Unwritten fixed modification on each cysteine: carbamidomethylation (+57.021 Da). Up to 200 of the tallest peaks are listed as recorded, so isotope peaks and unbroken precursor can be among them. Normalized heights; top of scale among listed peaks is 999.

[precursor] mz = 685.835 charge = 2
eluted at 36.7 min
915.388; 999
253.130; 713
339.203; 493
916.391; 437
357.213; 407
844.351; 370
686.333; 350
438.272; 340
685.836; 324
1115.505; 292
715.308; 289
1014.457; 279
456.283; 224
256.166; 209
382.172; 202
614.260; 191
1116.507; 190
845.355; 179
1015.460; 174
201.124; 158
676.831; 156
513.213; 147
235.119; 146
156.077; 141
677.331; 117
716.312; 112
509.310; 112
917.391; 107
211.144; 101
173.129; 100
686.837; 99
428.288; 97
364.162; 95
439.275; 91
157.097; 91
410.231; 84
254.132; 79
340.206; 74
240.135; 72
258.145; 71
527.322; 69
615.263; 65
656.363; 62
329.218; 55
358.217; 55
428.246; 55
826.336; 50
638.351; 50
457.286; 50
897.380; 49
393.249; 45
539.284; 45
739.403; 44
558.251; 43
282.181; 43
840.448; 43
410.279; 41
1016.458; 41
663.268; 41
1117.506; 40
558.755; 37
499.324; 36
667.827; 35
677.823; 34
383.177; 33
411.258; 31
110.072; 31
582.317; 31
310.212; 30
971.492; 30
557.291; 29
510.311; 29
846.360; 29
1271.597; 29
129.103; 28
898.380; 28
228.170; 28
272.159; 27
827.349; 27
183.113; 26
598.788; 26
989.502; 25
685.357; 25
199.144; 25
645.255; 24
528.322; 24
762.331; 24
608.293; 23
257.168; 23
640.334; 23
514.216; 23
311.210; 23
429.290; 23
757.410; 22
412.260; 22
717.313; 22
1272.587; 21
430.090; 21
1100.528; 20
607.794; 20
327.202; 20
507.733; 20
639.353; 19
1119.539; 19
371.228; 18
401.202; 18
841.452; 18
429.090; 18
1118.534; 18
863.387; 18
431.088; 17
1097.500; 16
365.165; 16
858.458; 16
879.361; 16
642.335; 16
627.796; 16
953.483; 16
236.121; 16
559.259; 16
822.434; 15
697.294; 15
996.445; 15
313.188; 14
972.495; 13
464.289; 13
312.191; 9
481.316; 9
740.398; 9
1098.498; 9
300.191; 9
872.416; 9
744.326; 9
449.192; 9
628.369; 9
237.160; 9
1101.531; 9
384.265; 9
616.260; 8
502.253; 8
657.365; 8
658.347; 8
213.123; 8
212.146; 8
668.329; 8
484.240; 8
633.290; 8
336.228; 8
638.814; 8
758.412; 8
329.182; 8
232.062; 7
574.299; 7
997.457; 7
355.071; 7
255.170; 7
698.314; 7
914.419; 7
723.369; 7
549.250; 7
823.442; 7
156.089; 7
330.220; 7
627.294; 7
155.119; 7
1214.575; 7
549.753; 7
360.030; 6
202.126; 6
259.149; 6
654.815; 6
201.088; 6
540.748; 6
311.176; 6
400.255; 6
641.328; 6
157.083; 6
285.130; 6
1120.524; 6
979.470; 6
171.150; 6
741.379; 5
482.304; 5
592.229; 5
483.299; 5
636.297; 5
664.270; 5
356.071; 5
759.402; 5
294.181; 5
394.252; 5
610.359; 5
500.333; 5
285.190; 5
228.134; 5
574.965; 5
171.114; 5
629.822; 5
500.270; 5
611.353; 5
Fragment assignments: 156.077 = y1, 253.130 = y2, 382.172 = y3, 513.213 = y4, 614.260 = y5, 715.308 = y6, 844.351 = y7, 915.388 = y8, 1014.457 = y9, 507.733 = y9++, 1115.505 = y10, 558.251 = y10++, 1214.575 = y11, 607.794 = y11++, 1271.597 = y12, 636.297 = y12++, 157.097 = b2, 256.166 = b3, 357.213 = b4, 456.283 = b5, 527.322 = b6, 656.363 = b7, 757.410 = b8, 858.458 = b9, 989.502 = b10, 1118.534 = b11, 235.119 = y2-H2O, 364.162 = y3-H2O, 697.294 = y6-H2O, 826.336 = y7-H2O, 897.380 = y8-H2O, 449.192 = y8-H2O++, 996.445 = y9-H2O, 1097.500 = y10-H2O, 549.250 = y10-H2O++, 598.788 = y11-H2O++, 627.294 = y12-H2O++, 339.203 = b4-H2O, 438.272 = b5-H2O, 509.310 = b6-H2O, 638.351 = b7-H2O, 739.403 = b8-H2O, 840.448 = b9-H2O, 971.492 = b10-H2O, 1100.528 = b11-H2O, 129.103 = a2, 228.170 = a3, 329.218 = a4, 428.288 = a5, 499.324 = a6, 628.369 = a7, 676.831 = p-H2O++, 685.836 = p++, 171.114 = int VA, 173.129 = int VT-CO, 183.113 = int VT-H2O, 201.088 = int AQ[Deamidated], 201.124 = int VT, 240.135 = int GVT-H2O, 258.145 = int GVT, 272.159 = int TVA, 282.181 = int VTV-H2O, 300.191 = int VTV, 371.228 = int VTVA, 401.202 = int TVAQ[Deamidated], 110.072 = Imm-H, 202.126 = int VT iso1, 236.121 = y2-H2O iso1, 254.132 = y2 iso1, 257.168 = b3 iso1, 259.149 = int GVT iso1, 330.220 = a4 iso1, 340.206 = b4-H2O iso1, 358.217 = b4 iso1, 365.165 = y3-H2O iso1, 383.177 = y3 iso1, 429.290 = a5 iso1, 439.275 = b5-H2O iso1, 457.286 = b5 iso1, 510.311 = b6-H2O iso1, 514.216 = y4 iso1, 528.322 = b6 iso1, 549.753 = y10-H2O++ iso1, 558.755 = y10++ iso1, 559.259 = y10++ iso2, 608.293 = y11++ iso1, 615.263 = y5 iso1, 639.353 = b7-H2O iso1, 657.365 = b7 iso1, 677.331 = p-H2O++ iso1, 686.333 = p++ iso1, 686.837 = p++ iso2, 716.312 = y6 iso1, 717.313 = y6 iso2, 758.412 = b8 iso1, 841.452 = b9-H2O iso1, 845.355 = y7 iso1, 846.360 = y7 iso2, 898.380 = y8-H2O iso1, 916.391 = y8 iso1, 917.391 = y8 iso2, 972.495 = b10-H2O iso1, 997.457 = y9-H2O iso1, 1015.460 = y9 iso1, 1016.458 = y9 iso2, 1098.498 = y10-H2O iso1, 1101.531 = b11-H2O iso1, 1116.507 = y10 iso1, 1117.506 = y10 iso2, 1119.539 = b11 iso1
Best match: VGVTVAQ[Deamidated]TTMEPH
Certainty: secure
Mods: deamidation on Q7
Chemical formula: C58H95N15O21S
Calculated monoisotopic mass: 1369.6548 Da
Taxon: Homo sapiens
Measured neutral mass: 1369.655 Da

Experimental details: Species: Homo sapiens. The fragments were produced by HCD.